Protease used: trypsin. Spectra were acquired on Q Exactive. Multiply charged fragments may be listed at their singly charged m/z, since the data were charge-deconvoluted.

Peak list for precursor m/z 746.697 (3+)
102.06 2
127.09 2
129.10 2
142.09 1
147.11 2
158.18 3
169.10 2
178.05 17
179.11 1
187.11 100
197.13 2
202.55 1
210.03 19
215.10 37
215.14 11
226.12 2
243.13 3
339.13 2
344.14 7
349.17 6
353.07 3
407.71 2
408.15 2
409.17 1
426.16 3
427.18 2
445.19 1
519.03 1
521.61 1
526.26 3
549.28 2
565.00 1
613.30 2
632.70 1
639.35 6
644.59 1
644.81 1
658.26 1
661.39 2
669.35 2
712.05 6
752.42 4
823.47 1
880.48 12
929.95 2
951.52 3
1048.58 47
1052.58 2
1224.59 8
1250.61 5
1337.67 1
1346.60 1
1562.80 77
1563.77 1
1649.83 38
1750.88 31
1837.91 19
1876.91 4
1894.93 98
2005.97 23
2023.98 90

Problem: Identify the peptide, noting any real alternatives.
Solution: DVEGSTSPQIGDKVEFSISDK (very strong, 99%)

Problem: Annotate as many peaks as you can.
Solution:
Imm-E: 102.06
y1-H2O: 129.10
y1: 147.11
a2: 187.11
b2: 215.10
int. PQ: 226.12
b3: 344.14
y3: 349.17
y5: 549.28
int. PQIGDK: 639.35
b7-H2O: 658.26
y12++: 669.35
y11: 1224.59
y12: 1337.67
y14: 1562.80
y15: 1649.83
y16: 1750.88
y17: 1837.91
y18-H2O: 1876.91
y18: 1894.93
y19-H2O: 2005.97
y19: 2023.98

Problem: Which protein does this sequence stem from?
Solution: Cold shock domain-containing protein E1 (CSDE1, O75534), residues 476 to 496.

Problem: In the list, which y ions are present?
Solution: y1, y3, y5, y11, y12, y14, y15, y16, y17, y18 and y19.

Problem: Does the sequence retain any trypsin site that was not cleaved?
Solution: 1 altogether: after K13.

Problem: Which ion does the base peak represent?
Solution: The peak at m/z 187.11 is the ion a2, which here means the first 2 residues (DV), charge 1+, minus CO.